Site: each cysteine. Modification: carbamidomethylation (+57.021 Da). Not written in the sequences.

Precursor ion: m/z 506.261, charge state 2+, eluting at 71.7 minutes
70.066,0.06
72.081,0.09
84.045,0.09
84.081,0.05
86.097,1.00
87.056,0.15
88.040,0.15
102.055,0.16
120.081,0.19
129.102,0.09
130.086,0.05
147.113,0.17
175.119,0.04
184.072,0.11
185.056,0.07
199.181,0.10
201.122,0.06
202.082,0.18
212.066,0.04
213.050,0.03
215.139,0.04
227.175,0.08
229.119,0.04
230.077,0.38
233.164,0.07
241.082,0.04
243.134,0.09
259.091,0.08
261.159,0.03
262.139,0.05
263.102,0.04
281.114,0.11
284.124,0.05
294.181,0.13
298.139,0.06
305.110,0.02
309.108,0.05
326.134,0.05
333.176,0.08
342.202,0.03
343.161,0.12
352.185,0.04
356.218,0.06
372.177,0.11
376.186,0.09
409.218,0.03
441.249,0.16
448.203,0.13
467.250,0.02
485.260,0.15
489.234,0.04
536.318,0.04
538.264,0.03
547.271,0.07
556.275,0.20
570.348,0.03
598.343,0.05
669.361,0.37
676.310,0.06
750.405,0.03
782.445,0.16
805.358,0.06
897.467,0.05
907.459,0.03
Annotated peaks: [(147.113, "y_1 +K"), (294.181, "y_2 +F"), (441.249, "y_3 +F"), (556.275, "y_4 +D"), (669.361, "y_5 +L"), (782.445, "y_6 +I"), (897.467, "y_7 +D"), (230.077, "b_2 +ND"), (343.161, "b_3 +I"), (129.102, "y_1-H2O"), (130.086, "y_1-NH3"), (538.264, "y_4-H2O"), (212.066, "b_2-H2O"), (213.050, "b_2-NH3"), (326.134, "b_3-NH3"), (87.056, "a_1"), (202.082, "a_2"), (199.181, "internal-IL-CO"), (201.122, "internal-DI-CO"), (227.175, "internal-IL"), (229.119, "internal-DI"), (263.102, "internal-DF"), (342.202, "internal-DIL"), (376.186, "internal-LDF"), (84.081, "Imm-K-NH3"), (86.097, "Imm-L/I"), (88.040, "Imm-D"), (120.081, "Imm-F")]
Top candidate: NDILDFFK
Reliability: 99%
Bond coverage: 7 of 7 | Protein match: Insulin-degrading enzyme (PSYICH_LOCUS4806, A0A9P0CLR2) | Neutral mass: 1010.507 Da

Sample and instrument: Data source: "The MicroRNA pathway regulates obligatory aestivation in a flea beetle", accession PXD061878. Derived from Psylliodes chrysocephalus. The sample: material: whole body, adult females (pool of 4). The enzyme used for digestion was trypsin. Fragmentation by HCD; spectra measured on Q Exactive.